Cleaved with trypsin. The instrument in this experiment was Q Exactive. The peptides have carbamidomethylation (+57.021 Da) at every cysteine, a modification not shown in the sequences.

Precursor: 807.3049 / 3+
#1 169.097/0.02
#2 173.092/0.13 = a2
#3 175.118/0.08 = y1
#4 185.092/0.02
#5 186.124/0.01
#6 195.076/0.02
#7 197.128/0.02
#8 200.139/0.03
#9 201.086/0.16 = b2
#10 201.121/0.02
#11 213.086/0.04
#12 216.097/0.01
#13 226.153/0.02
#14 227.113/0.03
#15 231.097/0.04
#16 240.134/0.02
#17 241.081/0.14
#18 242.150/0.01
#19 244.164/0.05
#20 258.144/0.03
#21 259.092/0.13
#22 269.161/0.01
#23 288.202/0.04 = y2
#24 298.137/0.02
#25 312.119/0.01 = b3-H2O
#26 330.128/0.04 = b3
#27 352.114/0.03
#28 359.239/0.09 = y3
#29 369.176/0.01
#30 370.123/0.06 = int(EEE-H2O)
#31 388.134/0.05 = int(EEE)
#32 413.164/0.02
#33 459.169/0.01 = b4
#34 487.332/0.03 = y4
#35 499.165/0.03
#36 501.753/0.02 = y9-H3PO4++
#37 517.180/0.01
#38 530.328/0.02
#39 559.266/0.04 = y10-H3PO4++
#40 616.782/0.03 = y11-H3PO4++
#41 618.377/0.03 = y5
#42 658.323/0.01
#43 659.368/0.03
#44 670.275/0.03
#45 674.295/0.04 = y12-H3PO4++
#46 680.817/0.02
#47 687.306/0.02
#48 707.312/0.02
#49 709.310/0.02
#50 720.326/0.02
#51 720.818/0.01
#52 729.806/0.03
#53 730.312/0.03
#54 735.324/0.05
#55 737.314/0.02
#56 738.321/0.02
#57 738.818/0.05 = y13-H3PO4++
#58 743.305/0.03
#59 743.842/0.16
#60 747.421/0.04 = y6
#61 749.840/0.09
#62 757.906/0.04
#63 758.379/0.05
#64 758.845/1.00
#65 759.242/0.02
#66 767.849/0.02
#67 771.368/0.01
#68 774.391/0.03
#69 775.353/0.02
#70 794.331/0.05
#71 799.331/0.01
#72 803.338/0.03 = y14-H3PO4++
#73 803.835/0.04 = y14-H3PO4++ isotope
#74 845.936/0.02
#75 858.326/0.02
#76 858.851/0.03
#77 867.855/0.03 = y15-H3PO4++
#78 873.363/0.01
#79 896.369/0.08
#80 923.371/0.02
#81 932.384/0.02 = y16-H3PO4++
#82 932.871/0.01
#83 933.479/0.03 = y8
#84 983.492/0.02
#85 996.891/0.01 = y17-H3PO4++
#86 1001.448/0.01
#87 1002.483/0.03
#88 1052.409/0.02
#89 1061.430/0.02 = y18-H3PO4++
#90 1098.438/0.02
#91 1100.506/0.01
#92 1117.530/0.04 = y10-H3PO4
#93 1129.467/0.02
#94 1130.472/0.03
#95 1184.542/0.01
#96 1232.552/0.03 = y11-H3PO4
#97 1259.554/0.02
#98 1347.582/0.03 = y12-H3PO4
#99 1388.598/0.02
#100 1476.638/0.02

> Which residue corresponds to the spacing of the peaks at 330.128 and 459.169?
Between the peaks lies a gap of 129.041, matching glutamate (E), for which the residue mass is 129.043.

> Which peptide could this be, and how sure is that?
AEEEEEEEDDDS(+79.97)GEEMKALR (firm)